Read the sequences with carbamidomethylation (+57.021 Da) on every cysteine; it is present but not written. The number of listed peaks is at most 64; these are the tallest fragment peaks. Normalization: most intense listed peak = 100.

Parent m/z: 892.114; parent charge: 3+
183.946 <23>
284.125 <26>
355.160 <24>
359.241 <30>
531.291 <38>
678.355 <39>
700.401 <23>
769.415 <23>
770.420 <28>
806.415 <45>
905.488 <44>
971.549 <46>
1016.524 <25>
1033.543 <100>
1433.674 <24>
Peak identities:
359.241 → y3
531.291 → y5
678.355 → y6
806.415 → y7
905.488 → y8
1016.524 → y9-NH3
1033.543 → y9
Leading candidate: IAEDLEVITQEGDEVQVQFGDLAR
Confidence: 85%
Not ruled out: other (prob. 15%)
Elemental formula: C115H184N30O43
Share of listed intensity explained: 60%
Bonds covered: 6 of 23
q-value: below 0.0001
Stretches of unproven order: I1-V15, G20-D21, L22-R24

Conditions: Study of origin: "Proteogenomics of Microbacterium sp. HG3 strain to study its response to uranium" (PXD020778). The material is from Microbacterium sp. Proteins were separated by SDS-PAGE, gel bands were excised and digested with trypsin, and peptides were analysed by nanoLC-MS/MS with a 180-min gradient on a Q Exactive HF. Sample details: strain: HG3. Enzymatic digestion was performed using trypsin. Instrument of acquisition: Q Exactive HF.